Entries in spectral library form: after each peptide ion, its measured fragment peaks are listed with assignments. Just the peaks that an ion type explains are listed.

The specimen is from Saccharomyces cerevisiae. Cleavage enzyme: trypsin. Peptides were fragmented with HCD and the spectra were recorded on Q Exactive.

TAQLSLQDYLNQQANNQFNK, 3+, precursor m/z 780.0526
173.092 314 b2
214.154 104 int QL-CO
242.149 159 int QL
243.108 234 int NQ
244.091 137 int QD
261.155 434 y2
301.149 628 b3
408.223 288 y3
414.233 260 b4
444.207 96 int SLQD
483.255 199 b5-H2O
501.268 143 b5
519.254 94 y4-NH3
536.280 151 y4
596.339 180 b6-H2O
614.350 119 b6
650.327 218 y5
651.319 98 y11-NH3++
747.341 103 y6-NH3
764.367 529 y6
818.377 119 y7-NH3
835.403 999 y7
857.432 303 b8
946.434 302 y8-NH3
963.462 459 y8
1002.487 118 b9-H2O
1003.476 127 b9-NH3
1020.492 195 b9
1074.493 241 y9-NH3
1091.520 224 y9
1188.542 163 y10-NH3
1205.563 386 y10
1318.644 104 y11
Est. probability: 99%